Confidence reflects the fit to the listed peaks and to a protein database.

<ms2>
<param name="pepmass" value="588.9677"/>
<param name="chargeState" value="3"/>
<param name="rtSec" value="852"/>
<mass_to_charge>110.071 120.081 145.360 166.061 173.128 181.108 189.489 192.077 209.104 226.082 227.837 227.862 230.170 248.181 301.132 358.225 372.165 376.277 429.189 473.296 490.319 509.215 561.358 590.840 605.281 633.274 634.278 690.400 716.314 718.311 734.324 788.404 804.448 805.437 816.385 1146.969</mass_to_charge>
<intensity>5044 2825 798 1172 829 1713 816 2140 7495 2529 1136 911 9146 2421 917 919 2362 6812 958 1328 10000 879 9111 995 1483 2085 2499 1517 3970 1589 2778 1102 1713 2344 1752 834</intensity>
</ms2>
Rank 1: AHYGGFTVQNEANK[TMT6plex] [almost certain, 99%]
Modified residues: a TMT 6/10/11-plex tag on K14 | Chemical formula: C75[13C]4H118N21[15N]O24 | Backbone bonds with an ion: 10 of 13 | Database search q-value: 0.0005 | Taxon: Homo sapiens
Peaks accounted for:
m/z 490.319: y2
m/z 230.170: whole tag
m/z 561.358: y3
m/z 209.104: b2
m/z 376.277: y1
m/z 110.071: imm. H
m/z 716.314: b7-H2O
m/z 120.081: imm. F
m/z 734.324: b7
m/z 372.165: b3
m/z 633.274: b6
m/z 181.108: a2
m/z 804.448: y5
m/z 690.400: y4
m/z 605.281: a6
m/z 473.296: y2-NH3
m/z 429.189: b4
m/z 301.132: internal HY

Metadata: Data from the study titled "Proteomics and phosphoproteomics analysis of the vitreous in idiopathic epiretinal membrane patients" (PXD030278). Source species: Homo sapiens. Sample details: material: vitreous humor. Protein cleavage by trypsin. MS/MS on Orbitrap Exploris 480, fragmentation by HCD.